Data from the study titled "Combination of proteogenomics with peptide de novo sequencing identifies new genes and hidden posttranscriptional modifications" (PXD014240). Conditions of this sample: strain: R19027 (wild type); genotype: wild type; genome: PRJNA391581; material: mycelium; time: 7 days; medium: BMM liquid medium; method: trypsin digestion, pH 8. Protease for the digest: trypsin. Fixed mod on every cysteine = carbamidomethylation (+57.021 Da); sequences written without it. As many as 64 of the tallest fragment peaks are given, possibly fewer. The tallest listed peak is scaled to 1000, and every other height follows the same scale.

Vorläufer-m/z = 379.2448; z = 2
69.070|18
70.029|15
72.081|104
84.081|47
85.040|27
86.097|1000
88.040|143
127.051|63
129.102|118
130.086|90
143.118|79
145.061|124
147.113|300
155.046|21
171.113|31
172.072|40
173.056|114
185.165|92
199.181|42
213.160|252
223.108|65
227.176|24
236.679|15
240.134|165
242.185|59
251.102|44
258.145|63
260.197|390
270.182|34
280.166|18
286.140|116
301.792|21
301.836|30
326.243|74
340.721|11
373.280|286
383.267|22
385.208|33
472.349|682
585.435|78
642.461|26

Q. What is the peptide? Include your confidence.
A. DGIVLLK
Conf.: very strong

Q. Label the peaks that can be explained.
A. 147.113 y(1), 260.197 y(2), 373.280 y(3), 472.349 y(4), 236.679 y(4) 2+, 585.435 y(5), 642.461 y(6), 173.056 b(2), 286.140 b(3), 385.208 b(4), 129.102 y(1)-H2O, 130.086 y(1)-NH3, 242.185 y(2)-H2O, 155.046 b(2)-H2O, 88.040 a(1), 145.061 a(2), 258.145 a(3), 143.118 internal-GI-CO, 171.113 internal-GI, 185.165 internal-IV-CO, 199.181 internal-LL-CO, 213.160 internal-IV, 227.176 internal-LL, 270.182 internal-GIV, 326.243 internal-IVL, 383.267 internal-GIVL, 72.081 V immonium, 84.081 K-NH3 immonium, 86.097 L/I immonium

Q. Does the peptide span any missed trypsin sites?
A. Count: 0.

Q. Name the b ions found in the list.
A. b2, b3 and b4.

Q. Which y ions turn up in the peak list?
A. y1, y2, y3, y4, y5 and y6.